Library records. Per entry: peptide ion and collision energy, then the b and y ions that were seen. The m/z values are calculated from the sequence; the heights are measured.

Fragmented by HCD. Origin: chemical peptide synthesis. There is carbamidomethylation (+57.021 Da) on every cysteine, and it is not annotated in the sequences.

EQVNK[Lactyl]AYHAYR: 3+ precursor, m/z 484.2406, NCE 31
(1094.538,0.01) "y8", (980.495,0.11) "y7", (780.379,0.61) "y6", (742.373,0.01) "b6", (709.342,0.69) "y5", (671.336,0.05) "b5",
(661.336,0.04) "y10(2+)", (597.307,0.32) "y9(2+)", (557.270,0.30) "b9(2+)", (547.773,1.00) "y8(2+)", (546.278,0.74) "y4", (490.751,0.43) "y7(2+)",
(471.220,0.06) "b4", (409.219,0.55) "y3", (390.693,0.29) "y6(2+)", (357.177,0.03) "b3", (355.174,0.40) "y5(2+)", (338.182,0.29) "y2",
(273.643,0.22) "y4(2+)", (258.108,0.31) "b2", (175.119,0.93) "y1"

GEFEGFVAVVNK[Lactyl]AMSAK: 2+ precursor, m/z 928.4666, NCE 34
(1522.793,0.05) "y14", (1393.751,0.25) "y13", (1336.729,0.12) "y12", (1189.661,0.50) "y11", (1090.593,1.00) "y10", (1019.555,0.45) "y9",
(920.487,0.59) "y8", (821.419,0.29) "y7", (766.341,0.05) "b7", (707.376,0.19) "y6", (667.272,0.10) "b6", (520.204,0.05) "b5",
(507.260,0.39) "y5", (463.182,0.07) "b4", (436.222,0.23) "y4", (334.140,0.52) "b3", (305.182,0.22) "y3", (218.150,0.11) "y2",
(187.071,0.33) "b2", (147.113,0.17) "y1"

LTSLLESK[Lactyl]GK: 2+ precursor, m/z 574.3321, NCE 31
(1034.573,0.11) "y9", (944.530,0.01) "b8", (933.525,0.48) "y8", (733.409,0.43) "y6", (620.325,0.28) "y5", (517.790,0.01) "y9(2+)",
(491.282,0.22) "y4", (467.266,0.01) "y8(2+)", (415.255,0.06) "b4", (404.250,0.06) "y3", (367.208,0.01) "y6(2+)", (215.139,1.00) "b2",
(204.134,0.26) "y2", (147.113,0.34) "y1"

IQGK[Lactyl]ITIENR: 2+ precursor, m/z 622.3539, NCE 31
(1130.616,0.07) "y9", (1002.558,1.00) "y8", (945.536,0.08) "y7", (745.420,0.43) "y6", (632.336,0.58) "y5", (612.372,0.01) "b5",
(531.289,0.16) "y4", (501.783,0.02) "y8(2+)", (499.287,0.08) "b4", (473.272,0.04) "y7(2+)", (418.204,0.28) "y3", (299.171,0.09) "b3",
(289.162,0.15) "y2", (242.150,0.60) "b2", (175.119,0.32) "y1"

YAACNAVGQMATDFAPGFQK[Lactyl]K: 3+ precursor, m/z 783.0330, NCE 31
(1412.688,0.01) "y12", (1281.647,0.01) "y11", (1210.610,0.07) "y10", (1109.563,0.07) "y9", (994.536,0.07) "y8", (847.467,0.19) "y7",
(807.345,0.14) "b8", (799.388,0.01) "y14(2+)", (776.430,1.00) "y6", (770.877,0.01) "y13(2+)", (750.324,0.01) "b7", (706.848,0.01) "y12(2+)",
(679.377,0.13) "y5", (641.327,0.01) "y11(2+)", (622.356,0.06) "y4", (580.218,0.01) "b5", (555.285,0.01) "y9(2+)", (475.287,0.07) "y3",
(466.175,0.01) "b4", (424.237,0.03) "y7(2+)", (388.719,0.47) "y6(2+)", (347.229,0.13) "y2", (340.192,0.01) "y5(2+)", (306.145,0.04) "b3",
(235.108,0.18) "b2", (147.113,0.08) "y1"

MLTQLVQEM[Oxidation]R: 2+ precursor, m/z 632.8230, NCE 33
(1020.514,0.57) "y8", (919.467,0.28) "y7", (791.408,0.78) "y6", (678.324,0.72) "y5", (579.255,0.62) "y4", (474.238,0.09) "b4",
(451.197,0.28) "y3", (346.180,0.11) "b3", (322.154,0.22) "y2", (245.132,0.53) "b2", (175.119,1.00) "y1"

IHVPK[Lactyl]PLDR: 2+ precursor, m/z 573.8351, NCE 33
(896.520,0.35) "y7", (797.452,1.00) "y6", (700.399,0.02) "y5", (647.388,0.01) "b5", (517.293,0.03) "y8(2+)", (500.283,0.05) "y4",
(448.764,0.01) "y7(2+)", (399.229,0.05) "y6(2+)", (350.703,0.01) "y5(2+)", (350.219,0.37) "b3", (290.146,0.01) "y2", (251.150,0.62) "b2",
(175.119,0.14) "y1"

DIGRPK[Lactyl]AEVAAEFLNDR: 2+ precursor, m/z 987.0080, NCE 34
(1798.897,0.28) "b16", (1683.870,0.07) "b15", (1531.775,0.69) "y13", (1456.743,0.09) "b13", (1434.722,0.06) "y12", (1309.675,0.31) "b12",
(1234.606,0.20) "y11", (1180.632,0.13) "b11", (1163.569,0.12) "y10", (1109.595,0.09) "b10", (1038.558,0.07) "b9", (1034.526,0.25) "y9",
(939.489,0.14) "b8", (935.458,0.23) "y8", (929.495,0.82) "y16(2+)", (872.952,0.07) "y15(2+)", (864.421,0.07) "y7", (844.442,0.06) "y14(2+)",
(766.391,0.06) "y13(2+)", (664.341,0.24) "y5", (590.820,0.05) "b11(2+)", (555.301,0.08) "b10(2+)", (519.783,0.09) "b9(2+)", (517.273,0.07) "y4",
(470.248,0.05) "b8(2+)", (442.241,0.36) "b4", (404.189,0.07) "y3", (290.146,0.05) "y2", (229.118,0.25) "b2", (175.119,1.00) "y1"

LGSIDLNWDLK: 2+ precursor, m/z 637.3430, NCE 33
(788.430,1.00) "y6", (675.346,0.63) "y5", (561.303,0.30) "y4", (375.224,0.67) "y3", (258.145,0.21) "b3", (171.113,0.15) "b2",
(147.113,0.80) "y1"